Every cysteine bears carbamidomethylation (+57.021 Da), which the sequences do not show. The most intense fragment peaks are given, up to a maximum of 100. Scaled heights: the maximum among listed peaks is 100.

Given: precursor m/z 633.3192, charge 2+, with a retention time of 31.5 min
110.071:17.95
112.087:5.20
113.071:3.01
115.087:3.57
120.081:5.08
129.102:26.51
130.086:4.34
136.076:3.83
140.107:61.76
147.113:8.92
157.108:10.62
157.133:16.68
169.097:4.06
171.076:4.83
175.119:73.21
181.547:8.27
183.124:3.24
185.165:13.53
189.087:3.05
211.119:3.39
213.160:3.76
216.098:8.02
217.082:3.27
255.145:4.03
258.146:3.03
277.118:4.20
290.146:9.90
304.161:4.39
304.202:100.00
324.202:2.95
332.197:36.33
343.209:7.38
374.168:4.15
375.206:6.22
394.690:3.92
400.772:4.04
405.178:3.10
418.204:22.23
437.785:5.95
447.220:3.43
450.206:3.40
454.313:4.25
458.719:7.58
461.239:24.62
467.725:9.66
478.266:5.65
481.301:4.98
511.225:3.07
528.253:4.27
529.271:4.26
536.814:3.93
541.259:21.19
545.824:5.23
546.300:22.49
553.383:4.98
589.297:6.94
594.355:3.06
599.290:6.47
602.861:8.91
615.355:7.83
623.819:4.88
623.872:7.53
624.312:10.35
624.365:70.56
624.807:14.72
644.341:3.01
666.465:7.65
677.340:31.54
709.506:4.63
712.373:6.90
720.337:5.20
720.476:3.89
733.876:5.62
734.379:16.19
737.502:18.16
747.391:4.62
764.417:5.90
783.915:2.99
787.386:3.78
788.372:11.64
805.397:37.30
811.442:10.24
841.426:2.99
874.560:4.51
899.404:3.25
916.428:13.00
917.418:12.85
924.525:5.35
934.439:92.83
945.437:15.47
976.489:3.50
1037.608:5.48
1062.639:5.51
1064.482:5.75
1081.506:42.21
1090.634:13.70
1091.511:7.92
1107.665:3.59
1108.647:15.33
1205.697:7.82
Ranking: {"K[+56.0262]FEQMKQDR": 0.90}
Mods: propionylation on K1; Molecular formula: C54H88N16O17S; Theoretical neutral mass: 1264.6234 Da; Backbone bonds with an ion: 8 of 8; Precursor neutral mass: 1264.624 Da; Order not shown by the fragments: none
Peak labels:
112.087 → imm. R-NH3
120.081 → imm. F
157.108 → y1-H2O
157.133 → a1
175.119 → y1
277.118 → FE internal
290.146 → y2
304.202 → a2
332.197 → b2
394.690 → y6-NH3++
405.178 → FEQ internal
418.204 → y3
458.719 → y7-H2O++
461.239 → b3
467.725 → y7++
529.271 → y4-NH3
541.259 → y8++
546.300 → y4
589.297 → b4
624.312 → prec-H2O++
624.807 → prec-NH3++
677.340 → y5
720.337 → b5
787.386 → y6-H2O
788.372 → y6-NH3
805.397 → y6
916.428 → y7-H2O
917.418 → y7-NH3
934.439 → y7
976.489 → b7
1064.482 → y8-NH3
1081.506 → y8
1091.511 → b8

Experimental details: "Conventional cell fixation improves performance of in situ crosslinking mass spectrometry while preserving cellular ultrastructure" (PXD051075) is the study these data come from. Species in the dataset: Escherichia coli and Homo sapiens. Experimental condition: strain: A549; material: cells; treatment: no fixation; dose: 1 mM labeling reagent; time: 30 min labeling; medium: Ham's F-12K with 10% FBS. Digested with trypsin. Tandem mass spectra were obtained on Orbitrap Eclipse by means of HCD fragmentation.